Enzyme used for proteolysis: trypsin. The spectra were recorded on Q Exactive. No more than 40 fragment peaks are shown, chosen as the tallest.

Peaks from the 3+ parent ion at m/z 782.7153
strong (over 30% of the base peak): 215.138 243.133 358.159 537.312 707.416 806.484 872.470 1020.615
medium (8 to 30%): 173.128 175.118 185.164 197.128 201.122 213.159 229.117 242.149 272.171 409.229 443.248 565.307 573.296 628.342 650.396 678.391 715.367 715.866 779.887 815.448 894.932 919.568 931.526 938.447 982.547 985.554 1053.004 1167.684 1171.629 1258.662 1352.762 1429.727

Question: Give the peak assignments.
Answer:
int IS-28: 173.13
y1: 175.12
int IS: 201.12
a2: 215.14
int DI: 229.12
b2: 243.13
b3: 358.16
y4: 565.31
y5: 678.39
y12(2+): 715.37
y12(2+)+i: 715.87
y13(2+): 779.89
y6: 815.45
y7: 872.47
y15(2+): 894.93
y16(2+): 938.45
y8: 985.55
y9: 1171.63
y10: 1258.66
y12: 1429.73

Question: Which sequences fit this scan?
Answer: LEDISTEEGNSWLGHIYNLR
Certainty: secure, 99%
Likely also present: VLGQFTLVGIPPAPR [z=2] - b2 213.16, y2 272.17, y5 537.31, y6 650.40, y7 707.42, y8 806.48, y9 919.57, y10 1020.62, y11 1167.68, y13 1352.76